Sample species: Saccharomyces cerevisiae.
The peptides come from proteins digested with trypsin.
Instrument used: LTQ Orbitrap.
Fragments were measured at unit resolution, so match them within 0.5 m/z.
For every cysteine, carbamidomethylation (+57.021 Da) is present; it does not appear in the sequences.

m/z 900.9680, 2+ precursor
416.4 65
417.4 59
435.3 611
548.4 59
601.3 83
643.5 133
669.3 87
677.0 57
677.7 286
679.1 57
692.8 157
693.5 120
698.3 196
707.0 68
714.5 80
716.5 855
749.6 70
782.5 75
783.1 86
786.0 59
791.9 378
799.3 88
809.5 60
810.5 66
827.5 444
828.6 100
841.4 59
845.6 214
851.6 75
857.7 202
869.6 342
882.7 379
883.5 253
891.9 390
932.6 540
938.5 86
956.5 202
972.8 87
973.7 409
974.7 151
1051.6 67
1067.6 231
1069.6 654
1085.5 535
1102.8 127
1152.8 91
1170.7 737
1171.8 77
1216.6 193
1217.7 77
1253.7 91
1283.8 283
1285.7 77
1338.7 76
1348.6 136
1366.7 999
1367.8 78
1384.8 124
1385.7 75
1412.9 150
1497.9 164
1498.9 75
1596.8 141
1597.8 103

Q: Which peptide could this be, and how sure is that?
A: FAGIEITHSEPAIPYR
Match confidence: 0.99

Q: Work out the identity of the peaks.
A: y(3) = 435.3; y(4) = 548.4; y(5)-H2O = 601.3; y(12)^2 = 707.0; b(7)-H2O = 714.5; y(6) = 716.5; y(14)-H2O^2 = 783.1; y(14)^2 = 791.9; y(15)^2 = 827.5; a(8) = 841.4; y(7) = 845.6; b(8)-H2O = 851.6; b(8) = 869.6; prec-H2O^2 = 891.9; y(8) = 932.6; b(9)-H2O = 938.5; b(9) = 956.5; y(9)-H2O = 1051.6; b(10)-H2O = 1067.6; y(9) = 1069.6; b(10) = 1085.5; y(10)-H2O = 1152.8; y(10) = 1170.7; y(10) iso1 = 1171.8; b(12) = 1253.7; y(11) = 1283.8; a(13) = 1338.7; b(13) = 1366.7; b(13) iso1 = 1367.8; y(12) = 1412.9

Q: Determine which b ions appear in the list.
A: b8, b9, b10, b12 and b13.